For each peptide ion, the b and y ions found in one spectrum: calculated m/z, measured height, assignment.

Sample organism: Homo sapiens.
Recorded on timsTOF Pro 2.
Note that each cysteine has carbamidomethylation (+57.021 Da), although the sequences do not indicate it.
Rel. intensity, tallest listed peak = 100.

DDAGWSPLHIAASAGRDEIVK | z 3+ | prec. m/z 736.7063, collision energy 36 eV
545.20 64 b5
615.35 74 y12^2+
683.88 71 y13^2+
788.94 83 y15^2+
816.46 36 y7
832.46 69 y16^2+
860.91 80 b17^2+
887.49 57 y8
954.01 66 y18^2+
1031.50 100 b20^2+

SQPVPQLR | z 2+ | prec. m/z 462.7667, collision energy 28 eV
216.10 16 b2
313.15 20 b3
513.31 53 y4
612.38 29 y5
637.33 16 b6
709.44 100 y6

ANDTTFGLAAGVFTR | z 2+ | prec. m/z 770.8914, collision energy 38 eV
276.17 11 y2
301.11 43 b3
402.16 27 b4
423.24 30 y3
522.30 30 y4
579.32 23 y5
650.28 18 b6
650.36 29 y6
707.30 13 b7
721.40 51 y7
820.38 33 b8
834.48 37 y8
891.42 15 b9
891.50 72 y9
962.46 17 b10
1019.48 36 b11
1038.57 100 y10
1118.55 28 b12
1139.62 47 y11
1240.67 20 y12
1355.70 28 y13

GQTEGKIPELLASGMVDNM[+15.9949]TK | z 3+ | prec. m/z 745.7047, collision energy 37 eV
248.16 36 y2
395.20 23 y3
416.18 33 b4
470.74 27 b9^2+
527.28 44 b10^2+
583.82 43 b11^2+
591.78 39 y11^2+
619.34 43 b12^2+
624.27 17 y5
714.38 100 b7
723.33 21 y6
811.43 9 b8
817.91 27 y15^2+
854.37 31 y7
911.40 15 y8
940.47 16 b9
994.48 21 b19^2+
998.43 11 y9
1025.51 38 y19^2+
1053.56 22 b10
1069.47 8 y10
1166.64 17 b11
1182.55 6 y11
1237.68 19 b12

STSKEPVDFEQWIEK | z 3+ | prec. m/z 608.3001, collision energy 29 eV
315.66 64 b6^2+
404.21 54 b4
422.71 86 b8^2+
496.24 84 b9^2+
533.26 39 b5
547.76 79 y8^2+
575.32 82 y4
597.30 100 y9^2+
630.31 42 b6
645.82 60 y10^2+
703.38 42 y5
729.38 51 b7
817.91 31 y13^2+
832.42 44 y6
844.40 43 b8
868.43 66 y14^2+
979.49 56 y7
1094.52 50 y8
1120.52 15 b10
1248.57 33 b11
1434.65 27 b12

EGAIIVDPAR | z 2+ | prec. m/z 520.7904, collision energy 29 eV
343.21 45 y3
371.19 36 b4
458.24 31 y4
484.28 44 b5
557.30 49 y5
670.39 100 y6
783.47 29 y7
854.51 32 y8

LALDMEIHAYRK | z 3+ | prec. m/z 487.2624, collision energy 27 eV
303.21 12 y2
337.69 16 y5^2+
458.75 30 y7^2+
466.28 12 y3
524.27 59 y8^2+
537.31 40 y4
581.79 100 y9^2+
638.33 83 y10^2+
657.34 17 b11^2+
673.85 56 y11^2+
674.37 33 y5
787.46 57 y6
916.50 24 y7
1047.54 39 y8
1162.57 9 y9

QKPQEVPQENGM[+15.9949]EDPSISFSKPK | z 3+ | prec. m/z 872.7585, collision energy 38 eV
532.77 51 b9^2+
618.30 51 b11^2+
693.39 38 y6
710.38 36 b6
990.56 28 y9
1003.48 34 y18^2+
1105.59 58 y10
1180.56 100 y21^2+
1234.63 49 y11

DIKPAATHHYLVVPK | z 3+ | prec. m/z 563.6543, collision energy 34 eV
343.23 58 y3
357.21 100 b3
567.79 19 b10^2+
618.35 40 y11^2+
666.87 79 y12^2+
718.45 55 y6
723.40 86 b13^2+
834.45 36 b8
855.51 75 y7
1093.62 44 y9

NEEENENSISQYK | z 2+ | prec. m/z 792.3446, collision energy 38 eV
373.14 72 b3
438.23 85 y3
502.18 50 b4
525.27 69 y4
616.22 97 b5
725.38 100 y6
745.26 94 b6
839.43 84 y7
968.47 85 y8
1082.51 100 y9
1211.55 17 y10
1274.51 47 b11
1340.60 65 y11

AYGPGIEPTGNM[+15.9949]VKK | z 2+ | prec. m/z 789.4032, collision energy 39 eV
389.18 57 b4
446.20 46 b5
559.29 75 b6
635.35 50 y5
688.33 60 b7
692.38 55 y6
890.48 100 y8
1019.52 66 y9
1189.62 51 y11
1303.60 47 b13
1343.70 45 y13
1506.76 56 y14

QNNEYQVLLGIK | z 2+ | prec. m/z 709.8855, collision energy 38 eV
317.22 49 y3
357.15 51 b3
430.30 34 y4
486.19 37 b4
543.39 61 y5
642.45 52 y6
770.51 100 y7
777.32 53 b6
876.38 31 b7
933.58 42 y8
1062.62 34 y9
1176.66 17 y10
1290.71 31 y11